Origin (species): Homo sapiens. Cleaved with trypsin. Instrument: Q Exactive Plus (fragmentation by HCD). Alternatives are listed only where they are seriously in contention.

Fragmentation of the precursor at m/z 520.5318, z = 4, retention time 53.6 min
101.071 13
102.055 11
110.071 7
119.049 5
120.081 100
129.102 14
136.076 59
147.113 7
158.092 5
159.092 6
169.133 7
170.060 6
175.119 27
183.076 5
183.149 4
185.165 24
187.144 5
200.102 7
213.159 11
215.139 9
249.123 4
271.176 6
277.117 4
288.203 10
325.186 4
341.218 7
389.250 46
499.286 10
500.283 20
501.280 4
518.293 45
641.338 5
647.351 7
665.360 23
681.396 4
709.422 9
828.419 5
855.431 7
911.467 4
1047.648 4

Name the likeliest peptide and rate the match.
1. VLQYHKPVQASYFETLR [high, 99%]

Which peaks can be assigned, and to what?
101.071 → immonium Q
102.055 → immonium E
110.071 → immonium H
120.081 → immonium F
136.076 → immonium Y
158.092 → y1-NH3
175.119 → y1
185.165 → a2
187.144 → TL-CO internal
200.102 → QA internal
213.159 → b2
215.139 → TL internal
249.123 → FE-CO internal
271.176 → y2-NH3
277.117 → FE internal
288.203 → y2
325.186 → PVQ internal
341.218 → b3
389.250 → y3
500.283 → y4-H2O
518.293 → y4
641.338 → b5
647.351 → y5-H2O
665.360 → y5
828.419 → y6

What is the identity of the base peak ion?
m/z 120.081 is immonium F: the immonium ion of phenylalanine.

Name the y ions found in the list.
y1, y2, y3, y4, y5 and y6.